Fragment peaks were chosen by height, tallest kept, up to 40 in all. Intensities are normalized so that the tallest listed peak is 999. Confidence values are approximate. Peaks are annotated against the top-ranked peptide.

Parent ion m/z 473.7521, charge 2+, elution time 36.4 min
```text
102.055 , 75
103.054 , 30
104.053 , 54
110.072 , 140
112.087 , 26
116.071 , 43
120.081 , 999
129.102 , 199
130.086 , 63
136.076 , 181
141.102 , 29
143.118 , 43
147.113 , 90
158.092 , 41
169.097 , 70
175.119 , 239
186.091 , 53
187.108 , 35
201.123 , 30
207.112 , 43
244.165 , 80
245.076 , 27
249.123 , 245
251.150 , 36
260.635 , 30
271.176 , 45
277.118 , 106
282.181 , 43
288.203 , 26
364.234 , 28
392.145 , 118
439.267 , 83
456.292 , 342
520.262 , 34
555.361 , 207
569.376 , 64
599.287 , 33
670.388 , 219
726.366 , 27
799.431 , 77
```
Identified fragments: 175.119 -> y1 +R; 288.203 -> y2 +L; 456.292 -> y4 +PA; 555.361 -> y5 +V; 670.388 -> y6 +D; 799.431 -> y7 +E; 277.118 -> b2 +FE; 392.145 -> b3 +D; 158.092 -> y1-NH3; 271.176 -> y2-NH3; 439.267 -> y4-NH3; 249.123 -> a2; 141.102 -> int. PA-CO; 169.097 -> int. PA; 245.076 -> int. ED; 282.181 -> int. PAL; 102.055 -> imm(E); 112.087 -> imm(R-NH3); 120.081 -> imm(F)
Proposed peptide: FEDVPALR
Assignment confidence: 99%
Modifications: none
Theoretical neutral mass: 945.4920 Da
Error: -2.5 ppm
Bond coverage: 6 of 7
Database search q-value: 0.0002
Order not fixed by the main ion series: P5-A6

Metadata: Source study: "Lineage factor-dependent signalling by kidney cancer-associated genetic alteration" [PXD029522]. The material is from Homo sapiens. The proteins had been digested by trypsin. Which instrument and fragmentation? Q Exactive and HCD.